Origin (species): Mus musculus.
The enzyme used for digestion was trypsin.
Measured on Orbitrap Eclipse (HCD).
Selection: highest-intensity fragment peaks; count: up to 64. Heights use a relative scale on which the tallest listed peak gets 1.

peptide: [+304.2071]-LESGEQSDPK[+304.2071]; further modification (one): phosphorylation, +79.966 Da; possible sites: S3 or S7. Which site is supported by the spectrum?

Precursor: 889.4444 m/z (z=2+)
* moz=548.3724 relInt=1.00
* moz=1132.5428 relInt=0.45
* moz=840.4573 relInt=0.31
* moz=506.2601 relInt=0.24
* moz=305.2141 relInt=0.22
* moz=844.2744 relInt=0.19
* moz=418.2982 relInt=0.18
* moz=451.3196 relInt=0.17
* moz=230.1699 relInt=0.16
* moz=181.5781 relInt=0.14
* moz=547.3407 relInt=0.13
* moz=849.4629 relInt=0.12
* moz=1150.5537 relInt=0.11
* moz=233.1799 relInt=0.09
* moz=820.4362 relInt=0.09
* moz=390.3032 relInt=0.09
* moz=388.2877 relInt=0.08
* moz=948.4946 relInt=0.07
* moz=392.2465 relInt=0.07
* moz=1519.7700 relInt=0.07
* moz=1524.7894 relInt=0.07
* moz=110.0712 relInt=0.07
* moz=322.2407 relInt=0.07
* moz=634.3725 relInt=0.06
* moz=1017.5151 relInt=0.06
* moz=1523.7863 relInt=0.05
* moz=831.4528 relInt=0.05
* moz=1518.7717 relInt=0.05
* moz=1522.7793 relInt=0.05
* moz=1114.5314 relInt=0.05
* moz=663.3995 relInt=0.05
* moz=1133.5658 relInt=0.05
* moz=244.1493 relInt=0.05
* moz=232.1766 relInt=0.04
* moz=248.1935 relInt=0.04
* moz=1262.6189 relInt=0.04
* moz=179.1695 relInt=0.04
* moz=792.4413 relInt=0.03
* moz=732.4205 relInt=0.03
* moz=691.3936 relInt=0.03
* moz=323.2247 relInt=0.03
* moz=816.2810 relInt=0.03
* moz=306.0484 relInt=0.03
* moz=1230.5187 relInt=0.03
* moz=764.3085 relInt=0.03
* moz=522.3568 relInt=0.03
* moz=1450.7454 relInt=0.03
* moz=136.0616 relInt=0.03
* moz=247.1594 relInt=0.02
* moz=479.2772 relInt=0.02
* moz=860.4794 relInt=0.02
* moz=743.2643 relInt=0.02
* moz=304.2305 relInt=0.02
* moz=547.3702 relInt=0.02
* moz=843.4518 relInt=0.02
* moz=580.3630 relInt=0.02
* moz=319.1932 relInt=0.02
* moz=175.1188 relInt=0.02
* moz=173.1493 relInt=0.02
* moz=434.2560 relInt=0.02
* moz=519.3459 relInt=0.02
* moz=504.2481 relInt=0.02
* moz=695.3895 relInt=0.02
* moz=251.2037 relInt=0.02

Modified at S7: [+304.2071]-LESGEQS[+79.9663]DPK[+304.2071]. The fragment evidence, b3 at 634.3725, b5 at 820.4362 and b6 at 948.4946, agrees with S7 but not with S3.

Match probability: 0.99
Annotated peaks:
ion	m/z
y1	451.3196
y2	548.3724
y3	663.3995
b1	418.2982
b2	547.3407
b3	634.3725
b4	691.3936
b5	820.4362
b6	948.4946
b8	1230.5187
y4-H3PO4	732.4205
y5-H3PO4	860.4794
y8-H3PO4	1133.5658
y9-H3PO4	1262.6189
b7-H3PO4	1017.5151
b8-H3PO4	1132.5428
a1	390.3032
a2	519.3459
a5	792.4413
precursor-H3PO4(2+)	840.4573
whole tag	305.2141